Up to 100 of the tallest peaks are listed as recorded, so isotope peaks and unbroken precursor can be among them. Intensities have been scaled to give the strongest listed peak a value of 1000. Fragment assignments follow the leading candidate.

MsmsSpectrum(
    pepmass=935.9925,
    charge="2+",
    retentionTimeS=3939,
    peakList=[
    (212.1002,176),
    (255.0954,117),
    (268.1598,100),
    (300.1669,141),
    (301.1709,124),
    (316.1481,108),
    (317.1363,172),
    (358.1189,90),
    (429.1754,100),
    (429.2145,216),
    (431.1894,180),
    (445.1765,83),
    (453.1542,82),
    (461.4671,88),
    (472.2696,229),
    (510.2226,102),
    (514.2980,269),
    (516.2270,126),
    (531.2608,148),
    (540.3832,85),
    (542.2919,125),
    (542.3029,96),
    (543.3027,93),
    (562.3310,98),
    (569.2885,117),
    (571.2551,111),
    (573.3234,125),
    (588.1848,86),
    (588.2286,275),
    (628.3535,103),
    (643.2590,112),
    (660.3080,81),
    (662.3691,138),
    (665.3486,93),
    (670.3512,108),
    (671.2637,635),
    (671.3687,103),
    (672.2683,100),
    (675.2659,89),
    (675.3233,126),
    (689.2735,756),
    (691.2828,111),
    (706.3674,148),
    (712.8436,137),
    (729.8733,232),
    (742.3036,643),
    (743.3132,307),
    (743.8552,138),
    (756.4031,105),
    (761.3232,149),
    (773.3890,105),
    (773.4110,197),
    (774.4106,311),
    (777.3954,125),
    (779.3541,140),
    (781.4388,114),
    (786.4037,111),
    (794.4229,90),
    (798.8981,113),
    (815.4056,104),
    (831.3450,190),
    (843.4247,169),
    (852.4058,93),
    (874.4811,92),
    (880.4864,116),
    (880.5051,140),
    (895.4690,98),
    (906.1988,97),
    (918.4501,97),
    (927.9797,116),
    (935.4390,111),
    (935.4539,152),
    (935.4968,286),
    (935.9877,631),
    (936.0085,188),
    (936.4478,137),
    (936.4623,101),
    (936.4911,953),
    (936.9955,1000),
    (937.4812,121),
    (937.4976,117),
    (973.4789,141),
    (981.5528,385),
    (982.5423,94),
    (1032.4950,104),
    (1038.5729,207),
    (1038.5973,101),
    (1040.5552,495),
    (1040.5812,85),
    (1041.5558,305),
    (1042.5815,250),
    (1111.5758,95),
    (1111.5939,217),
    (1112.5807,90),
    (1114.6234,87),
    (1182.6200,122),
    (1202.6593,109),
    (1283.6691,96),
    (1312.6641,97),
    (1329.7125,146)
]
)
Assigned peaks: 981.55 (y8) | 729.87 (y12++) | 1038.57 (y9) | 1329.71 (y11) | 300.17 (b2) | 973.48 (b8-H2O) | 880.51 (y7) | 542.29 (b4) | 777.40 (y13-H2O++) | 781.44 (y6) | 786.40 (y13++) | 670.35 (b5) | 815.41 (b6-H2O) | 1312.66 (y11-NH3) | 665.35 (y11++)
Rank 1: LWIEQYGTVEILNHR
How sure: 0.99
Next best: n/a
Mods: none | Molecular formula: C86H131N23O24 | Calculated monoisotopic mass: 1869.9737 Da | Error: -1.8 ppm | Cleavages seen: 8 of 14 | Protein match: Oxysterol-binding protein-related protein 2 (OSBPL2, Q9H1P3) | Protein positions: 247-261 | Residues the ladder does not order: L1-W2, E10-R15

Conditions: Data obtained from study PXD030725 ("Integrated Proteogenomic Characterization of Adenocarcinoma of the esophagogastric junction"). The sample was obtained from Homo sapiens. Sample details: material: esophagogastric junction tissue. The protein sample was treated with trypsin for digestion. Data were collected on autoflex.